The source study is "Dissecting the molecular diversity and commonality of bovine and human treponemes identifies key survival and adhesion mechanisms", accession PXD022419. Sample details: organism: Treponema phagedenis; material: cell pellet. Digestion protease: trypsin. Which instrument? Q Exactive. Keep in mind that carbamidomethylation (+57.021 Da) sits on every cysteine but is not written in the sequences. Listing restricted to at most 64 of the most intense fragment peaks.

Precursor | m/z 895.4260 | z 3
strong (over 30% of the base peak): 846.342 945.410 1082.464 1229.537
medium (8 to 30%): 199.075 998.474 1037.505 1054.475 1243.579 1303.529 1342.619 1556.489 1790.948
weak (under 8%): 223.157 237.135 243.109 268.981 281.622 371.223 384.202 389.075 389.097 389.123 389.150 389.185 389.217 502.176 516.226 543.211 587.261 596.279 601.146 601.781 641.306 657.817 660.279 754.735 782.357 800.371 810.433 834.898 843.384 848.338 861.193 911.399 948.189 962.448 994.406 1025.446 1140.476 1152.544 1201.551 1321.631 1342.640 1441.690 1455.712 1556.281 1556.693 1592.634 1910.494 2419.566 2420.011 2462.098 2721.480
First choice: AMGREDADVHFLVSGTPTNVACLSH - very high, 99%
Modifications: only the fixed ones
Chemical formula: C113H178N34O38S2
Mass error: +2.9 ppm
Protein match: Aminotransferase class V-fold PLP-dependent enzyme (FUT82_07715, A0A0B7GV82)
Order taken from the database: A1-D6, A7-D8, S14-T16, P17-T18, N19-V20, C22-L23, S24-H25
Fragment assignments: 1082.464 = b10 | 945.410 = b9 | 1229.537 = b11 | 846.342 = b8 | 1342.619 = b12 | 1054.475 = a10 | 998.474 = y9 | 1243.579 = y12 | 1441.690 = b13 | 243.109 = y2 | 660.279 = b6 | 1455.712 = y14 | 1342.640 = y13 | 587.261 = y5 | 782.357 = y7-H2O | 516.226 = y4 | 834.898 = b16-H2O 2+ | 800.371 = y7 | 384.202 = internal VHF | 237.135 = internal VH